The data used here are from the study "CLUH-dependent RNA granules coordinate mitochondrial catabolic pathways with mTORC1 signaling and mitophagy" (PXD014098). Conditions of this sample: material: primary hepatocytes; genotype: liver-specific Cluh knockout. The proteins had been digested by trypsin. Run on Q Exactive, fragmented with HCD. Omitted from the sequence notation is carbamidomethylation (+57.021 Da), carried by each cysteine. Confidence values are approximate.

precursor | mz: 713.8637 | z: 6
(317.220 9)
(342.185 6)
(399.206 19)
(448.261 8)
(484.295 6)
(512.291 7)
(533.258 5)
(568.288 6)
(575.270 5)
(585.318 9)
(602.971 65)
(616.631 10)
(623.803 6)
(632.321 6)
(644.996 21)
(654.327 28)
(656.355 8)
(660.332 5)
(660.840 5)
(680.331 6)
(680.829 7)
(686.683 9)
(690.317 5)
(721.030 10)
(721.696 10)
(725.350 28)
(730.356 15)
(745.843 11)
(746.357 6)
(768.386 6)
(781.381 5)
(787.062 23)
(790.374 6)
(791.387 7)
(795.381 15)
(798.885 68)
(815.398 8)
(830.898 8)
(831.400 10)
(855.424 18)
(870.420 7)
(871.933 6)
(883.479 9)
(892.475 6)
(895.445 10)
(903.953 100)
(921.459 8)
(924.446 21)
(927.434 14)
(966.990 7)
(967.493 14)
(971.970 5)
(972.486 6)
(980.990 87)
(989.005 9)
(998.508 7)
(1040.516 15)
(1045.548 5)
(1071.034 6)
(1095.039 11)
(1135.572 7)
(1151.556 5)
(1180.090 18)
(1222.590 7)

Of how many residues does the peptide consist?
40 residues in total.

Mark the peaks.
| m/z | ion |
|---|---|
| 317.220 | y3 +VAK |
| 448.261 | y4 +M |
| 585.318 | y5 +H |
| 656.355 | y6 +A |
| 883.479 | y8 +NI |
| 998.508 | y9 +D |
| 1135.572 | y10 +H |
| 568.288 | y10 2+ |
| 632.321 | y11 2+ +Q |
| 725.350 | y13 2+ +GE |
| 798.885 | y14 2+ +F |
| 855.424 | y15 2+ +L |
| 903.953 | y16 2+ +P |
| 602.971 | y16 3+ |
| 989.005 | y18 2+ +GI |
| 1045.548 | y19 2+ +I |
| 870.420 | b9 |
| 927.434 | b10 +G |
| 1040.516 | b11 +L |
| 924.446 | b18 2+ |
| 616.631 | b18 3+ |
| 980.990 | b19 2+ +I |
| 654.327 | b19 3+ |
| 686.683 | b20 3+ +P |
| 1095.039 | b21 2+ +M |
| 730.356 | b21 3+ |
| 1180.090 | b23 2+ +IG |
| 787.062 | b23 3+ |
| 623.803 | y11-NH3 2+ |
| 790.374 | y14-NH3 2+ |
| 895.445 | y16-NH3 2+ |
| 972.486 | b19-NH3 2+ |
| 342.185 | int(IPM) |
| 399.206 | int(GIPM) |
| 512.291 | int(PMIGI) |

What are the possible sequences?
AFITHGGAN[Deamidated]GLYEAIHHGIPMIGIPLFGEQHDNIAHMVAK
Confidence: strong, 85%
Alternative assignments: none

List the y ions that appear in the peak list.
y3, y4, y5, y6, y8, y9, y10, y11, y13, y14, y15, y16, y18 and y19.

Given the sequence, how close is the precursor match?
Since the calculated m/z is 713.8623, the error works out to +1.9 ppm.